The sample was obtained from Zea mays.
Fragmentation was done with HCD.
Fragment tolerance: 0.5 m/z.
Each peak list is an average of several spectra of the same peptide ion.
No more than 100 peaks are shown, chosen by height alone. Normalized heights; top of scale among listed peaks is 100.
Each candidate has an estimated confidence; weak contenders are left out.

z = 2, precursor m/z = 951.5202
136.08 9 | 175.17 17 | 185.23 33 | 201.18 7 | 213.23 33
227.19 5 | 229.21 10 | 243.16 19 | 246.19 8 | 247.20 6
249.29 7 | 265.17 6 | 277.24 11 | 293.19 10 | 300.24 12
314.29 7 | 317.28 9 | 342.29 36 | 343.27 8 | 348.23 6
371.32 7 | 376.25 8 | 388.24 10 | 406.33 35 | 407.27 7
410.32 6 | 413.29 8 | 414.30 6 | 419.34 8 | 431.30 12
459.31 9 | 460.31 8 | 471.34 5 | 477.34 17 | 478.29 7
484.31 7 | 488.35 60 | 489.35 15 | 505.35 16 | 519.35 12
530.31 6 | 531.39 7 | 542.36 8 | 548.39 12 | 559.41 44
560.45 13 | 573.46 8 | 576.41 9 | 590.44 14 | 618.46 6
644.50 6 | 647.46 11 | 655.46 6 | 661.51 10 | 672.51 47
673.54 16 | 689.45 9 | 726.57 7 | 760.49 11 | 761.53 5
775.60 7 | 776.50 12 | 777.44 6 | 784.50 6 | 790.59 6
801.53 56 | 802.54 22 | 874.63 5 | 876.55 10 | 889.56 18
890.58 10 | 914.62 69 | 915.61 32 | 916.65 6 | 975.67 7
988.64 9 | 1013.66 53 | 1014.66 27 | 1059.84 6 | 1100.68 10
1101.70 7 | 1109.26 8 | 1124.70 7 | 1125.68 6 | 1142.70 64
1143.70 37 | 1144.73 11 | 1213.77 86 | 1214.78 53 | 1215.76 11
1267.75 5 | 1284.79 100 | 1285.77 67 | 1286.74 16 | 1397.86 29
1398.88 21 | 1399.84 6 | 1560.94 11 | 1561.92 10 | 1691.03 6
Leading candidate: VLEYLAAEVLELAGNAAR
Chance of being right: 99%
Calculated monoisotopic mass: 1901.0258 Da
Assigned peaks: 136.08 imm Y, 175.17 y1, 185.23 a2, 213.23 b2, 229.21 y2-NH3, 246.19 y2, 300.24 y3-NH3, 314.29 a3, 317.28 y3, 342.29 b3, 413.29 y4-H2O, 431.30 y4, 471.34 y5-NH3, 477.34 a4, 488.35 y5, 489.35 y5 13C, 505.35 b4, 542.36 y6-NH3, 559.41 y6, 560.45 y6 13C, 590.44 a5, 618.46 b5, 655.46 y7-NH3, 661.51 a6, 672.51 y7, 673.54 y7 13C, 689.45 b6, 760.49 b7, 761.53 b7 13C, 784.50 y8-NH3, 801.53 y8, 802.54 y8 13C, 889.56 b8, 890.58 b8 13C, 914.62 y9, 915.61 y9 13C, 988.64 b9, 1013.66 y10, 1014.66 y10 13C, 1101.70 b10, 1124.70 y11-H2O, 1142.70 y11, 1143.70 y11 13C, 1213.77 y12, 1214.78 y12 13C, 1267.75 y13-NH3, 1284.79 y13, 1285.77 y13 13C, 1397.86 y14, 1398.88 y14 13C, 1560.94 y15, 1561.92 y15 13C